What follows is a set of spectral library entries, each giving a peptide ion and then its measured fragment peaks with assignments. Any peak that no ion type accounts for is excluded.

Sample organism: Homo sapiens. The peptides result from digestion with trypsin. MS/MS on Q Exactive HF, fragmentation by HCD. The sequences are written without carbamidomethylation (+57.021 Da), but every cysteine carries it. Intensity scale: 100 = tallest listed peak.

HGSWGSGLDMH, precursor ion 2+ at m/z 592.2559
86.097   32.4 (L/I immonium)
104.053   7.6 (M immonium)
110.072   100.0 (H immonium)
138.067   4.4 (y1-H2O)
156.078   84.2 (y1)
159.092   3.0 (W immonium)
167.094   9.2 (a2)
195.089   46.0 (b2)
264.110   2.6 (b3-H2O)
269.108   7.1 (y2-H2O)
282.120   9.1 (b3)
287.118   25.8 (y2)
402.146   8.7 (y3)
440.200   4.2 (b9-H2O++)
468.202   3.3 (b4)
525.224   3.2 (b5)
572.248   2.7 (y5)
583.250   7.6 (parent-H2O++)
612.253   3.0 (b6)
659.290   3.3 (y6)
669.281   3.5 (b7)
716.308   8.1 (y7)
782.362   3.1 (b8)
879.378   6.3 (b9-H2O)
897.387   19.8 (b9)
902.382   3.7 (y8)
989.436   5.1 (y9)
1010.407   3.6 (b10-H2O)
1028.424   7.8 (b10)
1046.439   9.4 (y10)
Confidence in the match: 0.99

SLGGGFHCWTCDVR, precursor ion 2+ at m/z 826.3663
120.082   6.0 (F immonium)
158.094   2.5 (y1-NH3)
173.129   23.6 (a2)
175.120   19.8 (y1)
201.124   6.9 (b2)
257.162   3.2 (y2-NH3)
258.145   3.0 (b3)
274.188   100.0 (y2)
285.136   2.5 (int. FH)
354.176   5.1 (b5-H2O)
372.188   3.6 (b5)
389.221   4.2 (y3)
501.245   2.8 (b6-H2O)
549.245   7.4 (y4)
567.235   17.1 (y8++)
628.322   11.3 (a7)
638.304   3.5 (b7-H2O)
640.767   4.2 (y9++)
650.298   13.5 (y5)
656.318   14.9 (b7)
669.274   4.4 (y10++)
697.794   7.5 (y11++)
726.308   26.4 (y12++)
788.349   4.5 (a8)
816.351   9.7 (b8)
817.363   10.0 (parent-H2O++)
836.376   20.6 (y6)
974.437   3.0 (a9)
979.392   2.5 (y7-NH3)
996.409   35.5 (y7)
1002.423   5.0 (b9)
1103.480   2.7 (b10)
1133.473   21.2 (y8)
1280.530   3.0 (y9)
1378.524   18.4 (b12)
Confidence in the match: 0.99